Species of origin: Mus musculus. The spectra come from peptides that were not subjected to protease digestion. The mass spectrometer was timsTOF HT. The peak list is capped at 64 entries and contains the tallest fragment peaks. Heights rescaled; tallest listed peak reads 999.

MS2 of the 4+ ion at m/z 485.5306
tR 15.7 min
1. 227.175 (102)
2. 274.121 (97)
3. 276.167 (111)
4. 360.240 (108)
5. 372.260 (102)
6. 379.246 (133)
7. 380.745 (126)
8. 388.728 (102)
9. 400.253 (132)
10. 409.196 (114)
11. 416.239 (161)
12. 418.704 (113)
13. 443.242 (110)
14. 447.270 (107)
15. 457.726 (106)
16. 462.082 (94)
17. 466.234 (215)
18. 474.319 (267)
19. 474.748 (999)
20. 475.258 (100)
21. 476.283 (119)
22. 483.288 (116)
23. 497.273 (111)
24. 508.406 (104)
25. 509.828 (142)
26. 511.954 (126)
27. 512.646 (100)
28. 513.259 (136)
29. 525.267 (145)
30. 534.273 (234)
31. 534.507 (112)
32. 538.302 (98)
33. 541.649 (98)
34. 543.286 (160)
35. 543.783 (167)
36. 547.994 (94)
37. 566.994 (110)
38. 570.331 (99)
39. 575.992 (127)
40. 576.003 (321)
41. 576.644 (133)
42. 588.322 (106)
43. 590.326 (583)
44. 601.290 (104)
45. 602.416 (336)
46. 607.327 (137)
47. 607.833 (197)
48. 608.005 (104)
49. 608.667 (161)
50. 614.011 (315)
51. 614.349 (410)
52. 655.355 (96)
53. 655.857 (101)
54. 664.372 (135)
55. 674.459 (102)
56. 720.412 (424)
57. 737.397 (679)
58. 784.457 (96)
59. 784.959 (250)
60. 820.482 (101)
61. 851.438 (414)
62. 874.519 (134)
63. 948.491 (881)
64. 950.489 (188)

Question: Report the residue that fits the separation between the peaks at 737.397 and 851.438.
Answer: The spacing of 114.041 matches asparagine (N), whose residue mass is 114.043.

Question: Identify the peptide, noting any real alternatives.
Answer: VNSAKIIKHPNFNSRTL (confidence 99%)

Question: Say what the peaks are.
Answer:
m/z 474.748: y8 2+
m/z 948.491: y8
m/z 737.397: y6
m/z 590.326: y5
m/z 720.412: y12 2+
m/z 851.438: y7
m/z 614.349: y16 3+ M+1
m/z 614.011: y16 3+
m/z 534.273: y9-H2O 2+
m/z 466.234: y8-NH3 2+
m/z 607.833: y10 2+ M+1
m/z 607.327: y10 2+
m/z 379.246: int. IKH
m/z 400.253: int. SAKI
m/z 575.992: y15 3+
m/z 476.283: y4
m/z 227.175: int. II
m/z 655.857: y11-NH3 2+ M+1
m/z 655.355: y11-NH3 2+
m/z 784.457: y13 2+

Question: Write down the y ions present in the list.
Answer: y4, y5, y6, y7, y8, y10, y12, y13, y15 and y16.